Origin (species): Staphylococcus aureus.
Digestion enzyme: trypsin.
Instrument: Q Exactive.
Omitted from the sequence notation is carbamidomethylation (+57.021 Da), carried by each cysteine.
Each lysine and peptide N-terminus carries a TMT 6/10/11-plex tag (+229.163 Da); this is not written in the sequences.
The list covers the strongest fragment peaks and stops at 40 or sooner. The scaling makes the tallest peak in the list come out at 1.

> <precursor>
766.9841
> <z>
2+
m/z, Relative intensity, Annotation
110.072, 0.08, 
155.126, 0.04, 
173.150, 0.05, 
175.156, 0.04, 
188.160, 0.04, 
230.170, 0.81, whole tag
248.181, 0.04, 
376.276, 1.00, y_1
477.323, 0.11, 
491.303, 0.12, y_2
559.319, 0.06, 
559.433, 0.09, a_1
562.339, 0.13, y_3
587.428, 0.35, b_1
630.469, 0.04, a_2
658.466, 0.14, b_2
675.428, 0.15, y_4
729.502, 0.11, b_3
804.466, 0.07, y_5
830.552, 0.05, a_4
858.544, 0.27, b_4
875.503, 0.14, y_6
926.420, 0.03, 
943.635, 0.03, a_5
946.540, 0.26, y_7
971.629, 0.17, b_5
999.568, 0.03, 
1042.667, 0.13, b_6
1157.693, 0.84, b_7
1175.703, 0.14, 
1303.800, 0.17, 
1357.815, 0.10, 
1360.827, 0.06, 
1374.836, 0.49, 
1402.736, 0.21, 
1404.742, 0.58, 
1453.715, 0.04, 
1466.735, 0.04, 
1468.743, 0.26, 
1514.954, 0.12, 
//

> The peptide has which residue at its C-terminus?
Lysine (K).

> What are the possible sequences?
KAAELADK (secure)

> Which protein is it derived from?
Uncharacterized peptidase SAV1708 (SAV1708, Q99TF5), residues 141 to 148.